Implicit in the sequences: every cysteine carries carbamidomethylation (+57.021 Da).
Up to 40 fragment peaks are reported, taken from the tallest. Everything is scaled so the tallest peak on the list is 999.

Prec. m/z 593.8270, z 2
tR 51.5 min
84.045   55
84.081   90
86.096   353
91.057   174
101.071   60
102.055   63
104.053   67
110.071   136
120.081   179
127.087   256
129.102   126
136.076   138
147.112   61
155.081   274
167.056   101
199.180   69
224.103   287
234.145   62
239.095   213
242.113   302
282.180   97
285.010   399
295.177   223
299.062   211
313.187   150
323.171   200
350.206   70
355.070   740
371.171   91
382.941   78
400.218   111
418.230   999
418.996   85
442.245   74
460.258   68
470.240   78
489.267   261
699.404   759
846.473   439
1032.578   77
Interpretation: GPSVFPLAPSSK
Conf.: confident, 99%
Alternative assignments: -
PTMs: none
Formula: C55H87N13O16
Error: +0.1 ppm
Explained intensity: 61%
Observed mass: 1185.639 Da
Order not fixed by the main ion series: G1-P2, P6-L7, P9-S10
Ion assignments: imm K-NH3 at 84.081, imm L/I at 86.096, imm F at 120.081, a2 at 127.087, y1-H2O at 129.102, y1 at 147.112, b2 at 155.081, b3-H2O at 224.103, y2 at 234.145, b3 at 242.113, PLA internal at 282.180, b4-H2O at 323.171, y7(2+) at 350.206, y4-H2O at 400.218, y4 at 418.230, b5-H2O at 470.240, y5 at 489.267, y7 at 699.404, y8 at 846.473, y10 at 1032.578

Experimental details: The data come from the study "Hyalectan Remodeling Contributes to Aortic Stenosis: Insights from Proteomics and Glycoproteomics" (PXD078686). The sample was sourced from Homo sapiens. Human aortic valve leaflets from heart transplant donors (controls) and from patients with calcific aortic valve disease, the latter split into noncalcified and calcified regions, were profiled by extracellular matrix proteomics to study hyalectan remodelling. This dataset holds the guanidine hydrochloride (core matrisome) extracts. Conditions of this sample: material: aortic valve leaflet; extract: 4 M guanidine hydrochloride extract (core matrisome), deglycosylated. Proteins were cut into peptides with trypsin. The instrument in this experiment was Q Exactive HF; ions were fragmented by HCD.